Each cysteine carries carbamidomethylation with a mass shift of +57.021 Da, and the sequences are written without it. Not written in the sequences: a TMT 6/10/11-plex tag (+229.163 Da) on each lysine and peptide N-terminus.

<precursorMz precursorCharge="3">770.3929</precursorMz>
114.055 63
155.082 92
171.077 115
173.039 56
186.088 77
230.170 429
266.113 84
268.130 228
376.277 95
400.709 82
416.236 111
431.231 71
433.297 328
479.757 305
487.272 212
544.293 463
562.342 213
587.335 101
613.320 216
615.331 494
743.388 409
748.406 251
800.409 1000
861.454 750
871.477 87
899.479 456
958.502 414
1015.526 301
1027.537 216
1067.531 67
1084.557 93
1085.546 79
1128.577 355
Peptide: GEAGAQGVQGPP[+15.9949]GPP[+15.9949]GEEGK [90%]
Modifications: oxidation on P12 and oxidation on P15
Molecular formula: C92[13C]8H159N25[15N]2O35
Precursor error: -5.7 ppm
Share of listed intensity explained: 95%
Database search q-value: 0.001
Source protein: Chihuahua (col1a1a, Q6U1J5)
Residues: 433-452
Organism: Danio rerio
Precursor neutral mass: 2308.157 Da
Residues whose order the peaks leave open: G1-E2, G16-E17
Assigned peaks:
155.082 int GP
171.077 int P[+15.9949]G
186.088 int QG
230.170 intact tag
268.130 int GPP[+15.9949]
376.277 y1
416.236 b2
431.231 y6²⁺
433.297 y2
479.757 y7²⁺
487.272 b3
544.293 b4
562.342 y3
587.335 a5
613.320 y10²⁺
615.331 b5
743.388 b6
748.406 y5
800.409 b7
861.454 y6
899.479 b8
958.502 y7
1015.526 y8
1027.537 b9
1067.531 b10-NH3
1084.557 b10
1128.577 y9

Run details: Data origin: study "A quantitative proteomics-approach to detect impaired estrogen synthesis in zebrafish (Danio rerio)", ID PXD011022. Sampled organism(s): Danio rerio. Experimental condition: material: testis; time: 21 days exposure. Protease for the digest: trypsin. Instrument: Q Exactive.